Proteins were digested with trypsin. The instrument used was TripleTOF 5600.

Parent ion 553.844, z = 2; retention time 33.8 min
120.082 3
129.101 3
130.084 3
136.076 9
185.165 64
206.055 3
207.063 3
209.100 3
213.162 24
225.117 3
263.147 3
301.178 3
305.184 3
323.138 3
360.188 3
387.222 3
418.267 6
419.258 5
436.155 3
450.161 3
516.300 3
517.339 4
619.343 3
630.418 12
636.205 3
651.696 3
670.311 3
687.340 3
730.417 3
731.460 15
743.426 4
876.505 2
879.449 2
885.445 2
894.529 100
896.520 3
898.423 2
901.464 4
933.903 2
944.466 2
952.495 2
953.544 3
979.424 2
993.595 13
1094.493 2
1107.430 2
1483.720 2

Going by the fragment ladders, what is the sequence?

A neutral mass of 1105.673 Da follows from the precursor at m/z 553.844 with charge 2+.

The y series is read from the C-terminus and starts from water plus a proton (19.018):
y? 305.184: +286.166 = a stretch of undetermined residues
y? 418.267: +113.083 = L/I
y? 517.339: +99.072 = V
y? 630.418: +113.079 = L/I
y? 731.460: +101.042 = T
y? 894.529: +163.069 = Y
y? 993.595: +99.066 = V
Gap between the last y ion and the whole peptide (MH+): 113.09 = L/I

Together the steps give LVYTLVL[286.166 Da], with each open stretch written as its mass. Any L could be I.

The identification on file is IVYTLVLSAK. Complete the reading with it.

SAK weighs 286.164, for the gap of 286.166.
Peptide mass: 1105.675 Da (calculated).

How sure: 99%
Matched peaks: y3 305.184, y4 418.267, y5 517.339, y6 630.418, y7 731.460, y8 894.529, y9 993.595, b2 213.162, y1-H2O 129.101, y1-NH3 130.084, y8-H2O 876.505, a2 185.165, Y immonium 136.076